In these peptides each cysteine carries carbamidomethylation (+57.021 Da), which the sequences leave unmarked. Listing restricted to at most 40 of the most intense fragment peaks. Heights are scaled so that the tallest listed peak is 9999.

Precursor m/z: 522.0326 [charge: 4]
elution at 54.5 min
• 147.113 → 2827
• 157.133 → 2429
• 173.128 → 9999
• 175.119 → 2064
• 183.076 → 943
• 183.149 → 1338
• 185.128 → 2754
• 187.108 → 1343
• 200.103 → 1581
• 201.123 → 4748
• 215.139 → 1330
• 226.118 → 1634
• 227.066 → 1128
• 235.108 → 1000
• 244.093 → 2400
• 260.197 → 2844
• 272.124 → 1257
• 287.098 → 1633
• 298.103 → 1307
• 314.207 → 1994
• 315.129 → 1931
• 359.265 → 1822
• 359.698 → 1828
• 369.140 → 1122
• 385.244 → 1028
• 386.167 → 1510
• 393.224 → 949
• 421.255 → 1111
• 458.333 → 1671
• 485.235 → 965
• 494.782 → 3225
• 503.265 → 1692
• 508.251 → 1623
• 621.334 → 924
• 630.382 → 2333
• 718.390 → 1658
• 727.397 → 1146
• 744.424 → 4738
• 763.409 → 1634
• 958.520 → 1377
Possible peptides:
#1 SILAATEELAQDVNGDVVIK (very high)
Calculated mass: 2084.1001 Da; Precursor error: +0.6 ppm; Share of listed intensity explained: 64%; Cleavages seen: 10 of 19; Order not fixed by the main ion series: S1-I2, A5-Q11, D12-V13, G15-D16
Explained peaks: 147.113 [y1]; 260.197 [y2]; 359.265 [y3]; 458.333 [y4]; 630.382 [y6]; 744.424 [y7]; 958.520 [y9]; 201.123 [b2]; 314.207 [b3]; 385.244 [b4]; 727.397 [y7-NH3]; 173.128 [a2]; 157.133 [int LA-CO]; 185.128 [int LA]; 200.103 [int AQ]; 244.093 [int QD]; 272.124 [int GDV]; 287.098 [int NGD]; 315.129 [int AQD]; 386.167 [int DVNG]

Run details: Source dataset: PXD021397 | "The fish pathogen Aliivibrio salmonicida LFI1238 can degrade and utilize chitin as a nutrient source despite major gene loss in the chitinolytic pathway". Species of origin: Aliivibrio salmonicida LFI1238. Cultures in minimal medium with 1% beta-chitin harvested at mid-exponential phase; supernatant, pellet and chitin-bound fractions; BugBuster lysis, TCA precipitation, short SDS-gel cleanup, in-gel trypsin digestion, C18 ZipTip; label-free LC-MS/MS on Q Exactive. Sample details: strain: LFI1238; medium: minimal medium with 1% beta-chitin as sole carbon source; time: mid-exponential phase. Proteolysis was carried out with trypsin. MS2 spectra: HCD, acquired on Q Exactive.